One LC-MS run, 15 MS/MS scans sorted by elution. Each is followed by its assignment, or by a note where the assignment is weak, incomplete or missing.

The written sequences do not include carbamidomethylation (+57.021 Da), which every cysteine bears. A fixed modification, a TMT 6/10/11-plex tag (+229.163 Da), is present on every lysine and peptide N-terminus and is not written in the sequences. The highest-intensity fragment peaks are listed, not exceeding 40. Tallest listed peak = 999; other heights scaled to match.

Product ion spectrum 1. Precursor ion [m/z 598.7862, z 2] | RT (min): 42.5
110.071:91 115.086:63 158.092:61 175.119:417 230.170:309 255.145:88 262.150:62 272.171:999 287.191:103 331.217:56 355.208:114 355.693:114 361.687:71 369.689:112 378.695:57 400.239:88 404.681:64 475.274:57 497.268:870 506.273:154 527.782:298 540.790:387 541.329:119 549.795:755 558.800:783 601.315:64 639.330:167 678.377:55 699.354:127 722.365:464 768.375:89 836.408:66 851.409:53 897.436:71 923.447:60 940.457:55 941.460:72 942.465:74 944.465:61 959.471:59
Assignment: TS[+79.9663]GSGHVSR, 90%; or TSGS[+79.9663]GHVSR, 5%
The doubt is over which residue is modified.
Modified residues: phosphorylation on S2 | Calculated monoisotopic mass: 1195.5550 Da | Precursor mass error: +2.4 ppm | Stretches of unproven order: G3-V7
Ions assigned for the leading candidate:
m/z 110.071: Imm-H
m/z 158.092: y1-NH3
m/z 175.119: y1
m/z 230.170: tag ion
m/z 262.150: y2
m/z 331.217: b1
m/z 369.689: b6-H3PO4^2
m/z 400.239: b2-H3PO4
m/z 549.795: p-H3PO4^2
m/z 601.315: b5-H3PO4
m/z 699.354: y7
m/z 768.375: y8-H3PO4

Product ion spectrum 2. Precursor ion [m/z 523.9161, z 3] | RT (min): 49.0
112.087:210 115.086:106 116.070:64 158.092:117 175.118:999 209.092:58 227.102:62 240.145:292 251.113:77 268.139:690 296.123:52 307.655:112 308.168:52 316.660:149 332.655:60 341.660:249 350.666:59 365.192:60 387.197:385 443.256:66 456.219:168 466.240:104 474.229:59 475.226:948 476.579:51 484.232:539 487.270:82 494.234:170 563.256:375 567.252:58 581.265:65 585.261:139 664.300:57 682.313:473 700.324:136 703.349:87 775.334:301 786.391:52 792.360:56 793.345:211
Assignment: EGAAGGGGAGTS[+79.9663]GRR, 60%; or EGAAGGGGAGT[+79.9663]SGRR, 30%
The doubt is over which residue is modified.
Ions assigned for the leading candidate:
m/z 112.087: Imm-R-NH3
m/z 158.092: y1-NH3
m/z 175.118: y1
m/z 308.168: y6-H3PO4^2
m/z 487.270: b3
m/z 786.391: b8

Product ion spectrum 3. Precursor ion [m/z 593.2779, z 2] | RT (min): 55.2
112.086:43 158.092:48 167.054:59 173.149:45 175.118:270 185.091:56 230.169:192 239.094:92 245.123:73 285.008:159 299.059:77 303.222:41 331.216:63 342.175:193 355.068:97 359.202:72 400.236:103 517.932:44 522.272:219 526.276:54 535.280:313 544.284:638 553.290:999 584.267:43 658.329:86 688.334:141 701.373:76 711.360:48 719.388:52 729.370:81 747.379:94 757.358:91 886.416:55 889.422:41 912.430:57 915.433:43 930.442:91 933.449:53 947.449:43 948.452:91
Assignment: TS[+79.9663]GSGGAPSR, 95%; or TSGS[+79.9663]GGAPSR, 5%
The doubt is over which residue is modified.
Modified residues: phosphorylation on S2 | Calculated monoisotopic mass: 1184.5390 Da | Precursor mass error: +1.9 ppm | Stretches of unproven order: G3-S4, G5-A7, P8-S9
Ions assigned for the leading candidate:
m/z 112.086: Imm-R-NH3
m/z 158.092: y1-NH3
m/z 175.118: y1
m/z 230.169: tag ion
m/z 245.123: y2-NH3
m/z 303.222: a1
m/z 331.216: b1
m/z 342.175: y3-NH3
m/z 359.202: y3
m/z 400.236: b2-H3PO4
m/z 526.276: y6-H2O
m/z 544.284: y6
m/z 584.267: p-H2O^2
m/z 658.329: b6-H3PO4
m/z 688.334: y8
m/z 729.370: b7-H3PO4
m/z 757.358: y9-H3PO4

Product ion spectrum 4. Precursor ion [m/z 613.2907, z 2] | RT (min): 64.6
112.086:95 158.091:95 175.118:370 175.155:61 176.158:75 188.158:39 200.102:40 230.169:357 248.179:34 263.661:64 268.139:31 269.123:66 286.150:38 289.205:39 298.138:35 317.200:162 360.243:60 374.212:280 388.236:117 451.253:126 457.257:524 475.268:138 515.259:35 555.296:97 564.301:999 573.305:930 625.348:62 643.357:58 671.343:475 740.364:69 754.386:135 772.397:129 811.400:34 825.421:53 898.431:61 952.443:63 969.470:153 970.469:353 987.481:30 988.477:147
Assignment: SAS[+79.9663]PAEAQR, 99%
Modified residues: phosphorylation on S3 | Calculated monoisotopic mass: 1224.5703 Da | Precursor mass error: -2.8 ppm | Stretches of unproven order: P4-E6, A7-Q8
Ions assigned:
m/z 112.086: Imm-R-NH3
m/z 158.091: y1-NH3
m/z 175.118: y1
m/z 200.102: int AQ
m/z 230.169: tag ion
m/z 286.150: y2-NH3
m/z 289.205: a1
m/z 298.138: int PAE
m/z 317.200: b1
m/z 360.243: a2
m/z 374.212: y3
m/z 388.236: b2
m/z 457.257: b3-H3PO4
m/z 564.301: p-H3PO4^2
m/z 625.348: b5-H3PO4
m/z 671.343: y6
m/z 740.364: y7-H3PO4
m/z 754.386: b6-H3PO4
m/z 811.400: y8-H3PO4
m/z 825.421: b7-H3PO4

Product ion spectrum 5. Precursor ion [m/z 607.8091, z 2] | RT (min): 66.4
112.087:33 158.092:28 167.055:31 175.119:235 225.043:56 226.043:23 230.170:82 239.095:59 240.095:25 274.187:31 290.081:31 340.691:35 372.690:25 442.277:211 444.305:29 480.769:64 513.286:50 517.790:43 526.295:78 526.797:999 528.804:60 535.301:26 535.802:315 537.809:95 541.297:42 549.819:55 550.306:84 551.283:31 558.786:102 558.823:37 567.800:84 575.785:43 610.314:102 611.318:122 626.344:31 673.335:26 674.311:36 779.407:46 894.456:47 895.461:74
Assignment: ASTS[+79.9663]DRLR, 45%; or AS[+79.9663]TSDRLR, 30%; or AST[+79.9663]SDRLR, 15%
The doubt is over which residue is modified.
Ions assigned for the leading candidate:
m/z 112.087: Imm-R-NH3
m/z 158.092: y1-NH3
m/z 175.119: y1
m/z 230.170: tag ion
m/z 444.305: y3
m/z 558.823: p-H3PO4^2
m/z 673.335: b5-H3PO4

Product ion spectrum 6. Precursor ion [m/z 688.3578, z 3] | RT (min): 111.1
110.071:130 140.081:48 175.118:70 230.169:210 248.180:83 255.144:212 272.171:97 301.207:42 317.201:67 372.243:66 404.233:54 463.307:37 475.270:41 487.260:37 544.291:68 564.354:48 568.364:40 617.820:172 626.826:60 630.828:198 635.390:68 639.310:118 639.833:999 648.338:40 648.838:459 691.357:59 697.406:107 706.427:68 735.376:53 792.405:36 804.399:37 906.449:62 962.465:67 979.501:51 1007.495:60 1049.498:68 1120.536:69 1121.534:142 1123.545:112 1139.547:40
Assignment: AAPVEPASTS[+79.9663]HAATSK, 35%; or AAPVEPAS[+79.9663]TSHAATSK, 30%; or AAPVEPAST[+79.9663]SHAATSK, 20%
The doubt is over which residue is modified.
Ions assigned for the leading candidate:
m/z 110.071: Imm-H
m/z 230.169: tag ion
m/z 301.207: b1
m/z 372.243: b2
m/z 463.307: y2
m/z 564.354: y3
m/z 568.364: b4
m/z 635.390: y4
m/z 697.406: b5
m/z 706.427: y5

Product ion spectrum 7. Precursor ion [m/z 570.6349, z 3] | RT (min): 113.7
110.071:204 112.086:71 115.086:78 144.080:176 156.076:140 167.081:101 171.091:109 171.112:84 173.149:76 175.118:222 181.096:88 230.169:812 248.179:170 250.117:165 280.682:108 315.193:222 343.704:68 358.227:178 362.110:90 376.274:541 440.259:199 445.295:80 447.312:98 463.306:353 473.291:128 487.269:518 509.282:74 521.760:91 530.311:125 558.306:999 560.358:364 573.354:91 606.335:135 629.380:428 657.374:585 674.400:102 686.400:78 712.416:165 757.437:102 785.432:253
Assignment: QEAVQPTS[+79.9663]PSK, 98%
Modified residues: phosphorylation on S8 | Calculated monoisotopic mass: 1708.8803 Da | Precursor mass error: +1.5 ppm | Stretches of unproven order: P6-S8
Ions assigned:
m/z 171.112: int AV
m/z 230.169: tag ion
m/z 280.682: y3^2
m/z 315.193: y4-H3PO4^2
m/z 358.227: b1
m/z 376.274: y1
m/z 445.295: y2-H2O
m/z 463.306: y2
m/z 487.269: b2
m/z 530.311: a3
m/z 558.306: b3
m/z 560.358: y3
m/z 629.380: y4-H3PO4
m/z 657.374: b4
m/z 757.437: a5
m/z 785.432: b5

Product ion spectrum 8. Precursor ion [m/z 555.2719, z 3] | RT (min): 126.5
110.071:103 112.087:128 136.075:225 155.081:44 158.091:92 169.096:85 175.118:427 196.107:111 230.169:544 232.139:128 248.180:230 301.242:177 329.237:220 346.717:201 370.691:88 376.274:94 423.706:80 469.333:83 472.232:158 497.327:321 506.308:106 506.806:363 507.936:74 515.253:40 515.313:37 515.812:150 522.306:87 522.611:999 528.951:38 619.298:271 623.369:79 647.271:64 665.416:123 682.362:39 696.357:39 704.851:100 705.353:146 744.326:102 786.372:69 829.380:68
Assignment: GPLPAAS[+79.9663]PSGSSNGR, 85%
Modified residues: phosphorylation on S7 | Calculated monoisotopic mass: 1662.7930 Da | Precursor mass error: +0.6 ppm | Stretches of unproven order: G1-L3, P4-A5, A6-N13
Ions assigned:
m/z 112.087: Imm-R-NH3
m/z 158.091: y1-NH3
m/z 175.118: y1
m/z 230.169: tag ion
m/z 232.139: y2
m/z 469.333: a3
m/z 497.327: b3
m/z 522.611: p-H3PO4^3
m/z 647.271: y7-NH3
m/z 665.416: b5
m/z 744.326: y8-NH3

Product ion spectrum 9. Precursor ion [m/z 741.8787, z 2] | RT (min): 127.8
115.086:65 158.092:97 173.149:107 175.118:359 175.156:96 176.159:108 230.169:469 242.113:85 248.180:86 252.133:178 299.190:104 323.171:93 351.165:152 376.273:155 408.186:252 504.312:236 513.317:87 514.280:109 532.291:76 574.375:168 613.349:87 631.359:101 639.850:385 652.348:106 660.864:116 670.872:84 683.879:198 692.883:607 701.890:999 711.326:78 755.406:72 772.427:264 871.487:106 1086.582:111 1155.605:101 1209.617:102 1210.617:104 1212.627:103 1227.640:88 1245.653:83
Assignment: S[+79.9663]SQVPTGTLGAR, 90%
Modified residues: phosphorylation on S1 | Calculated monoisotopic mass: 1481.7442 Da | Precursor mass error: -0.9 ppm | Stretches of unproven order: S2-Q3, P5-A11
Ions assigned:
m/z 158.092: y1-NH3
m/z 175.118: y1
m/z 230.169: tag ion
m/z 514.280: b3-H3PO4
m/z 613.349: b4-H3PO4
m/z 692.883: p-H3PO4^2
m/z 711.326: b4
m/z 755.406: y8-NH3
m/z 772.427: y8
m/z 871.487: y9
m/z 1086.582: y11

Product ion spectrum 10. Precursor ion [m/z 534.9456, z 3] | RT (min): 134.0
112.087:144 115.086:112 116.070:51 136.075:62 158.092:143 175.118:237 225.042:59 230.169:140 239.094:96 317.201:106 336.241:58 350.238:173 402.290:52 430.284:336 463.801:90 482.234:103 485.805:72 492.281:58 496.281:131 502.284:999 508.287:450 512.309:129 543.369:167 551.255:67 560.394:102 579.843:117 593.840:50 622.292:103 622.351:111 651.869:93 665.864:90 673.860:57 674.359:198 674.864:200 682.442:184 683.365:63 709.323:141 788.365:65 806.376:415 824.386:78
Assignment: SLLRPSAS[+79.9663]YGSR, 98%
Modified residues: phosphorylation on S8 | Calculated monoisotopic mass: 1601.8130 Da | Precursor mass error: +1.3 ppm | Stretches of unproven order: P5-S8, Y9-S11
Ions assigned:
m/z 112.087: Imm-R-NH3
m/z 136.075: Imm-Y
m/z 158.092: y1-NH3
m/z 175.118: y1
m/z 230.169: tag ion
m/z 317.201: b1
m/z 350.238: b4^2
m/z 402.290: a2
m/z 430.284: b2
m/z 482.234: y4
m/z 502.284: p-H3PO4^3
m/z 512.309: b8-H3PO4^2
m/z 543.369: b3
m/z 551.255: y5-H3PO4
m/z 593.840: b9-H3PO4^2
m/z 622.292: y6-H3PO4
m/z 622.351: b10-H3PO4^2
m/z 665.864: b11-H3PO4^2
m/z 682.442: b4-NH3
m/z 709.323: y7-H3PO4
m/z 806.376: y8-H3PO4

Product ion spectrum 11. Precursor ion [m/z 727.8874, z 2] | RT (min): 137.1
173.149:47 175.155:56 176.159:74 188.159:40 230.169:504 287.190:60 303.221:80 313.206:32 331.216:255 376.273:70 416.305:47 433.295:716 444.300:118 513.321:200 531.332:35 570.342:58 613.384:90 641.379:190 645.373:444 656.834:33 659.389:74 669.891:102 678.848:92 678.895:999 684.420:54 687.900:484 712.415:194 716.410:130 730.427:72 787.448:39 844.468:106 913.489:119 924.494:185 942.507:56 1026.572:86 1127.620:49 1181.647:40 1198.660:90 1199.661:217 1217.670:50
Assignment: TLS[+79.9663]GAAPDGK, 99%
Modified residues: phosphorylation on S3 | Calculated monoisotopic mass: 1453.7584 Da | Precursor mass error: +1.3 ppm | Stretches of unproven order: P7-D8
Ions assigned:
m/z 230.169: tag ion
m/z 303.221: a1
m/z 331.216: b1
m/z 376.273: y1
m/z 416.305: a2
m/z 433.295: y2
m/z 444.300: b2
m/z 513.321: b3-H3PO4
m/z 570.342: b4-H3PO4
m/z 641.379: b5-H3PO4
m/z 645.373: y4
m/z 678.895: p-H3PO4^2
m/z 712.415: b6-H3PO4
m/z 716.410: y5
m/z 787.448: y6
m/z 844.468: y7
m/z 913.489: y8-H3PO4
m/z 924.494: b8-H3PO4
m/z 1026.572: y9-H3PO4

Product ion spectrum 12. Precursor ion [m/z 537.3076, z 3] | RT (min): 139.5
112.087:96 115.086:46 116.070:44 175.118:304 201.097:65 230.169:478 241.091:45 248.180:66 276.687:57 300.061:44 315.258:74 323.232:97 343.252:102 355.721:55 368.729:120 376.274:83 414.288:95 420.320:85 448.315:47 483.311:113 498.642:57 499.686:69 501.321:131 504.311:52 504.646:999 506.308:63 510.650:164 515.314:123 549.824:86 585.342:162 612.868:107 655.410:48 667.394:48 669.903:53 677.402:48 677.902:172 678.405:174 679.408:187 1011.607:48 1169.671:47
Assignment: LASPS[+79.9663]AEKLR, 85%; or LAS[+79.9663]PSAEKLR, 10%
The doubt is over which residue is modified.
Modified residues: phosphorylation on S5 | Calculated monoisotopic mass: 1608.9006 Da | Precursor mass error: +0.2 ppm | Stretches of unproven order: P4-E7, K8-L9
Ions assigned for the leading candidate:
m/z 112.087: Imm-R-NH3
m/z 175.118: y1
m/z 230.169: tag ion
m/z 315.258: a1
m/z 323.232: y3^2
m/z 343.252: b1
m/z 414.288: b2
m/z 483.311: b3-H2O
m/z 501.321: b3
m/z 504.646: p-H3PO4^3
m/z 506.308: y7-H3PO4^2
m/z 549.824: y8-H3PO4^2
m/z 585.342: y9-H3PO4^2
m/z 612.868: b8-H3PO4^2
m/z 667.394: b5-H3PO4
m/z 1011.607: y7-H3PO4
m/z 1169.671: y9-H3PO4

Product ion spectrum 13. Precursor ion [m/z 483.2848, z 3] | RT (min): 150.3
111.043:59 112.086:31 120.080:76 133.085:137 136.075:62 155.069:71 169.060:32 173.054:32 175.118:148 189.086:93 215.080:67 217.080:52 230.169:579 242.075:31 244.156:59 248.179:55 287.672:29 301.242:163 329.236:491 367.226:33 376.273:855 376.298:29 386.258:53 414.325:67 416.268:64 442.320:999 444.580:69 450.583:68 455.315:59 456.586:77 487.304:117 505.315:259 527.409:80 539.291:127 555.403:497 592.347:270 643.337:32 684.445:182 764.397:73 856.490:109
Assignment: VLIEGDSEK, 99%
Modified residues: only the fixed ones | Calculated monoisotopic mass: 1446.8336 Da | Precursor mass error: -0.7 ppm | Stretches of unproven order: G5-D6
Ions assigned:
m/z 173.054: int GD
m/z 189.086: int SE-CO
m/z 217.080: int SE
m/z 230.169: tag ion
m/z 244.156: y2-H2O^2
m/z 287.672: y3-H2O^2
m/z 301.242: a1
m/z 329.236: b1
m/z 376.273: y1
m/z 414.325: a2
m/z 442.320: b2
m/z 487.304: y2-H2O
m/z 505.315: y2
m/z 527.409: a3
m/z 555.403: b3
m/z 592.347: y3
m/z 684.445: b4
m/z 764.397: y5
m/z 856.490: b6

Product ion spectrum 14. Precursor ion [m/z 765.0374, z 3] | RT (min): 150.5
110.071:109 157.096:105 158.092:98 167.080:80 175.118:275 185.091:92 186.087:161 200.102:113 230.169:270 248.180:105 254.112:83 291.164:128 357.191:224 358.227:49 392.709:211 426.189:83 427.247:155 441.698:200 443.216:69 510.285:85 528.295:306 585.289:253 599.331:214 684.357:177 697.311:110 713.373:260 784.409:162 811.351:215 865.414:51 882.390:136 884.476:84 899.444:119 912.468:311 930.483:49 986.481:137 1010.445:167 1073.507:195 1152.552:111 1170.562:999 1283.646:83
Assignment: AGS[+79.9663]TANAQLPSSSQVAAHMR, 90%; or AGST[+79.9663]ANAQLPSSSQVAAHMR, 10%
The doubt is over which residue is modified.
Modified residues: phosphorylation on S3 | Calculated monoisotopic mass: 2292.0885 Da | Precursor mass error: +0.8 ppm | Stretches of unproven order: A1-G2, S3-A5, S13-Q14, H18-M19
Ions assigned for the leading candidate:
m/z 110.071: Imm-H
m/z 157.096: int PS-CO
m/z 158.092: y1-NH3
m/z 167.080: int PS-H2O
m/z 175.118: y1
m/z 185.091: int PS
m/z 186.087: int AN
m/z 200.102: int AQ
m/z 230.169: tag ion
m/z 358.227: b2
m/z 426.189: y3-NH3
m/z 427.247: b3-H3PO4
m/z 443.216: y3
m/z 528.295: b4-H3PO4
m/z 585.289: y5
m/z 599.331: b5-H3PO4
m/z 684.357: y6
m/z 697.311: b5
m/z 713.373: b6-H3PO4
m/z 784.409: b7-H3PO4
m/z 811.351: b6
m/z 882.390: b7
m/z 899.444: y8
m/z 912.468: b8-H3PO4
m/z 986.481: y9
m/z 1010.445: b8
m/z 1073.507: y10
m/z 1152.552: y11-H2O
m/z 1170.562: y11
m/z 1283.646: y12

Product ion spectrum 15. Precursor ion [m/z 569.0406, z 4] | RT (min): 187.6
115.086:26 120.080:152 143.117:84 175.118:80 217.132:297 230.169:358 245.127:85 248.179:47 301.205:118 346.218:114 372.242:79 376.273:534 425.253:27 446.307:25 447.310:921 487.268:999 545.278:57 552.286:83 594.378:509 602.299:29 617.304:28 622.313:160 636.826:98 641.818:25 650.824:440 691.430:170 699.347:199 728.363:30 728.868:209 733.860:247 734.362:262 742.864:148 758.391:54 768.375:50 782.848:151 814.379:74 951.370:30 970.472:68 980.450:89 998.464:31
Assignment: AADPDTFRAS[+79.9663]GPSPFAK, 95%
Modified residues: phosphorylation on S10 | Calculated monoisotopic mass: 2272.1295 Da | Precursor mass error: +1.7 ppm | Stretches of unproven order: P4-D5, T6-R8, A9-S13
Ions assigned:
m/z 120.080: Imm-F
m/z 217.132: int PF-CO
m/z 230.169: tag ion
m/z 245.127: int PF
m/z 301.205: b1
m/z 346.218: y4^2
m/z 372.242: b2
m/z 376.273: y1
m/z 447.310: y2
m/z 487.268: b3
m/z 552.286: b8^2
m/z 594.378: y3
m/z 617.304: int PDTFR
m/z 622.313: b10-H3PO4^2
m/z 650.824: b11-H3PO4^2
m/z 691.430: y4
m/z 699.347: b5
m/z 728.363: y11-H2O^2
m/z 742.864: b13-H3PO4^2
m/z 782.848: b13-H2O^2

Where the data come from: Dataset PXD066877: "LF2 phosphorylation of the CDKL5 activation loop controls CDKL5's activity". The sample comes from Chlamydomonas reinhardtii. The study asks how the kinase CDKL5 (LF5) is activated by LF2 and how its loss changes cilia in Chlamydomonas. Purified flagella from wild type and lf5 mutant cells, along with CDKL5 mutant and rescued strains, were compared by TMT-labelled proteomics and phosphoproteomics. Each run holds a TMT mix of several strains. Digestion: trypsin. How were the ions fragmented? By HCD.